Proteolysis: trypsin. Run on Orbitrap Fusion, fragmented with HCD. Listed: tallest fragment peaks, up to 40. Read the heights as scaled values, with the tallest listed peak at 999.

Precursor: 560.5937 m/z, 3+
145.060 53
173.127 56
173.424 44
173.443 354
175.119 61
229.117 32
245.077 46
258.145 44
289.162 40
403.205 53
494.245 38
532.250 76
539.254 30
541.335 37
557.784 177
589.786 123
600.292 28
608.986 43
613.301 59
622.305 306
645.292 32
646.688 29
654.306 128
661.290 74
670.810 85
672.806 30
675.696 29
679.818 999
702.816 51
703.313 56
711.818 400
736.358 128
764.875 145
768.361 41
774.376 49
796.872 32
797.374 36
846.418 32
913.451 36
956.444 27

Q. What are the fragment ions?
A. {"b2": 145.060, "y1": 175.119, "b3": 258.145, "y2": 289.162, "y3": 403.205, "y4": 532.250, "y9-CH4SO++": 557.784, "y9++": 589.786, "y10-CH4SO++": 622.305, "y10++": 654.306, "y5": 661.290, "y11-CH4SO++": 679.818, "y11-H2O++": 702.816, "y11-H2O++ isotope": 703.313, "y11++": 711.818, "y12-CH4SO++": 736.358, "y13-CH4SO++": 764.875, "y12++": 768.361, "y6": 774.376, "y13++": 796.872, "y13++ isotope": 797.374, "y7-NH3": 913.451}

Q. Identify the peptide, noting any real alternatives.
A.
1) SGIDETM[Oxidation]RIEENNR [secure]

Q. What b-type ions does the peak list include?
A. b2 and b3.